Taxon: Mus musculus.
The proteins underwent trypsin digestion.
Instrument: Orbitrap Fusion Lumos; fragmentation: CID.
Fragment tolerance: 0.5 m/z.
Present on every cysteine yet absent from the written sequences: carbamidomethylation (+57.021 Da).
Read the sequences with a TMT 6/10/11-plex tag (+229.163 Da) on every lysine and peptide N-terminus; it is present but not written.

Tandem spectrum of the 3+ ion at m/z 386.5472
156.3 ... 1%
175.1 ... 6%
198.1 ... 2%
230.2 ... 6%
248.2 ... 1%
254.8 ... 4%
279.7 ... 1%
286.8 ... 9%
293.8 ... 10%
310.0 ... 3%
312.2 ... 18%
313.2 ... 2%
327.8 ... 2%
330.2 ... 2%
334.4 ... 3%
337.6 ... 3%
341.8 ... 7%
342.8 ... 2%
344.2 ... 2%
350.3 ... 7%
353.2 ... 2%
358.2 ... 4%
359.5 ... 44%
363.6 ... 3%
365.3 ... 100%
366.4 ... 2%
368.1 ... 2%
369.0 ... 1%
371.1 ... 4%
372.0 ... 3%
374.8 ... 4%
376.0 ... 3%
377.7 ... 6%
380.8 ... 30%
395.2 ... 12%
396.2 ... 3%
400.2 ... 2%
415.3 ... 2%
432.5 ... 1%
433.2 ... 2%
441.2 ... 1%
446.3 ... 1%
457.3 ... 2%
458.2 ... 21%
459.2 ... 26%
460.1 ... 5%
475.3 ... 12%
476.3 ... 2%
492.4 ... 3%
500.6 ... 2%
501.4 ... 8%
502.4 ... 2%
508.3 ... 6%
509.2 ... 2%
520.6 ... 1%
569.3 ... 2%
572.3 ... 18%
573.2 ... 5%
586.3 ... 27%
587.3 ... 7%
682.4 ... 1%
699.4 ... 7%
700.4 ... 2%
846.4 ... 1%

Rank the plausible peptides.
EVQLM(+15.99)HR (high)

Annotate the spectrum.
y1+	175.1
y4++	286.8
b3++	293.8
y2+	312.2
b4++	350.3
prec-H2O+++	380.8
b2+	458.2
y3+	459.2
y3+ 13C	460.1
b6++	492.4
y4+	572.3
y4+ 13C	573.2
b3+	586.3
b3+ 13C	587.3
b4+	699.4
b5+	846.4